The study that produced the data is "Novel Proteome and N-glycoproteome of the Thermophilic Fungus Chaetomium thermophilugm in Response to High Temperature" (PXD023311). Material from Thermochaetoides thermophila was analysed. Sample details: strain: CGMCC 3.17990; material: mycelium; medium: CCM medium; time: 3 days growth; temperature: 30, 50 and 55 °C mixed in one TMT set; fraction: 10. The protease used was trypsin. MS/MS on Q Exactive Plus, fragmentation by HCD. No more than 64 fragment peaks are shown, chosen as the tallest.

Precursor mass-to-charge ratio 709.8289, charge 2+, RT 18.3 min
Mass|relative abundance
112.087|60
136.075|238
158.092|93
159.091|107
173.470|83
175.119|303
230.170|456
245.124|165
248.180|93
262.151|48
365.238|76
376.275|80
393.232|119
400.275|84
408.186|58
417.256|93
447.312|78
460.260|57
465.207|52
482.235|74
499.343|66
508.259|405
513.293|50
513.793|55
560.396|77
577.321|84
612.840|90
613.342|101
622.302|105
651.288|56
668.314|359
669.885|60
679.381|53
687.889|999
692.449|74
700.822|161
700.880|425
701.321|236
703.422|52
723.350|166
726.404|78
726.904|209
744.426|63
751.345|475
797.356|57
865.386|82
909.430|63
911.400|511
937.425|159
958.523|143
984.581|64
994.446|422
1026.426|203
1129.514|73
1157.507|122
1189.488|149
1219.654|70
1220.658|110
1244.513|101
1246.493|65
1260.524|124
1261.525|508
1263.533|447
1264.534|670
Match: (tmt)-YDNEWGYSR
Certainty: 0.99
Monoisotopic mass: 1417.6465 Da; Bonds covered: 8 of 8; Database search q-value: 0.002; Protein: Glyceraldehyde-3-phosphate dehydrogenase (CTHT_0004880, G0RXZ8); Location: 313-321; Protein's organism: Chaetomium thermophilum; Termini: one end was not made by the enzyme
Peak annotations: y7 = 911.400; b4 = 751.345; tag ion = 230.170; b6 = 994.446; b2 = 508.259; y5 = 668.314; y1 = 175.119; immonium Y = 136.075; prec-NH3^2 = 701.321; y8 = 1026.426; a4 = 723.350; y2-NH3 = 245.124; prec-H2O^2 = 700.822; b5 = 937.425; b7 = 1157.507; b1 = 393.232; immonium W = 159.091; b3 = 622.302; y1-NH3 = 158.092; a1 = 365.238; y4 = 482.235; a7 = 1129.514; a5 = 909.430; immonium R-NH3 = 112.087; y3-NH3 = 408.186; y6 = 797.356; y5-NH3 = 651.288; y4-NH3 = 465.207; y2 = 262.151